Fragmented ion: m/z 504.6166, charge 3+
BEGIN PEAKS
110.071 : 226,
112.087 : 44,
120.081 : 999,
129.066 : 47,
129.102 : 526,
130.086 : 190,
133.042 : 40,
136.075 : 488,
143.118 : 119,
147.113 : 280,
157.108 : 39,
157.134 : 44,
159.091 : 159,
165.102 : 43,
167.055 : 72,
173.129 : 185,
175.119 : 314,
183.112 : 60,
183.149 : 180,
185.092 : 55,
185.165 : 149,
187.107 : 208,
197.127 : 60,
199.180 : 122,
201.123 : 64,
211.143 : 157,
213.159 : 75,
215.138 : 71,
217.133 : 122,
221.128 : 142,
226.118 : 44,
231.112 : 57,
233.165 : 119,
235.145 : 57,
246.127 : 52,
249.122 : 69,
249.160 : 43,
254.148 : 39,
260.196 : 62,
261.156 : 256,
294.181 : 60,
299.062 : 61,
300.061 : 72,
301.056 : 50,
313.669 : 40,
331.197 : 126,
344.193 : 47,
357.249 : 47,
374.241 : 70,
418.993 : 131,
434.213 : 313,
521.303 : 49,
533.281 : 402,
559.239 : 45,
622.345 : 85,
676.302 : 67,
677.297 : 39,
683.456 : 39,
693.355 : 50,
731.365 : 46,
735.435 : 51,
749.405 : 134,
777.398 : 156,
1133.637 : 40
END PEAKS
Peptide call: RYNVPFLTFINK, probability 0.99
Calculated monoisotopic mass: 1510.8296 Da | Error: -1.1 ppm | Cleavages seen: 8 of 11 | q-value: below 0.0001 | Protein: Elongation factor G, mitochondrial (GFM1, Q96RP9) | Organism: Homo sapiens
Fragment annotation: 120.08 is F immonium, 129.10 is y1-H2O, 136.08 is Y immonium, 533.28 is b4, 434.21 is b3, 147.11 is y1, 261.16 is y2, 130.09 is y1-NH3, 777.40 is b6, 221.13 is int. TF-CO, 749.41 is a6, 622.35 is y5, 215.14 is int. LT, 374.24 is y3, 249.12 is int. TF, 197.13 is int. VP, 231.11 is int. TF-H2O, 735.44 is y6, 521.30 is y4, 344.19 is int. VPF, 112.09 is R-NH3 immonium

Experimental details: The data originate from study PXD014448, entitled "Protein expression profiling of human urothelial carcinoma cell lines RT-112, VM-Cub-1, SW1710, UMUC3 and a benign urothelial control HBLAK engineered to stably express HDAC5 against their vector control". Source organism: Homo sapiens. Sample details: strain: UM-UC-3; material: cultured cells; genotype: empty vector control; health: urothelial carcinoma; medium: DMEM GlutaMAX with 10% fetal calf serum. The peptides come from proteins digested with trypsin. Instrument used: Q Exactive. Fragmentation used: HCD.